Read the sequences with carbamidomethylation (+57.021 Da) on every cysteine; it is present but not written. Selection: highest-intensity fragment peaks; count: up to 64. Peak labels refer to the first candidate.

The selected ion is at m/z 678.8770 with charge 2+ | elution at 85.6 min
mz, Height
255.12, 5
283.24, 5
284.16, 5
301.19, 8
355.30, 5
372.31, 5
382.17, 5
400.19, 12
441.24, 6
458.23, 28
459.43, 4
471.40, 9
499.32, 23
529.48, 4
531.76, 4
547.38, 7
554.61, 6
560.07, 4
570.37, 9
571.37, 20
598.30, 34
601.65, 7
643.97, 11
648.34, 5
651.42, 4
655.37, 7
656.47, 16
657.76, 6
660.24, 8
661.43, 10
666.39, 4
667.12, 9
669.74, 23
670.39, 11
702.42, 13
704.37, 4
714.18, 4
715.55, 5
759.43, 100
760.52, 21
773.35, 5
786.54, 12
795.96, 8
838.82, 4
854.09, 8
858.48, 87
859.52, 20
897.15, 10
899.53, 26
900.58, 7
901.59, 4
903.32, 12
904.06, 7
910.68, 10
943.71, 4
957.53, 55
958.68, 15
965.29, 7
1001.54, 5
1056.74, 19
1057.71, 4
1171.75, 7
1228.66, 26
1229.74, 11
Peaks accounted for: 283.24 -> b3-H2O; 301.19 -> b3; 372.31 -> a4; 382.17 -> b4-H2O; 400.19 -> b4; 441.24 -> y3-NH3; 458.23 -> y3; 459.43 -> y3 M+1; 471.40 -> a5; 499.32 -> b5; 570.37 -> a6; 571.37 -> y4; 598.30 -> b6; 655.37 -> b7; 669.74 -> precursor-H2O^2; 702.42 -> y5; 759.43 -> y6; 760.52 -> y6 M+1; 786.54 -> b8; 858.48 -> y7; 859.52 -> y7 M+1; 899.53 -> b9; 900.58 -> b9 M+1; 957.53 -> y8; 958.68 -> y8 M+1; 1056.74 -> y9; 1057.71 -> y9 M+1; 1171.75 -> y10; 1228.66 -> y11; 1229.74 -> y11 M+1
Candidates:
  KGDVVVGMLPWR [99%]
Formula: C62H101N17O15S | Monoisotopic mass: 1355.7384 Da | Intensity explained: 73% | Backbone bonds with an ion: 9 of 11 | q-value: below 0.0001 | Protein's organism: Staphylococcus aureus | Order not fixed by the main ion series: P10-R12

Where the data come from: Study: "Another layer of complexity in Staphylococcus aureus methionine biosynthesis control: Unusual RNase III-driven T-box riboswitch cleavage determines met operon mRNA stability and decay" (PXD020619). Sampled organism(s): Staphylococcus aureus subsp. aureus str. Newman. Digestion protease: trypsin. The spectra were recorded with CID fragmentation. Low-resolution MS/MS; allow 0.5 m/z on fragment masses.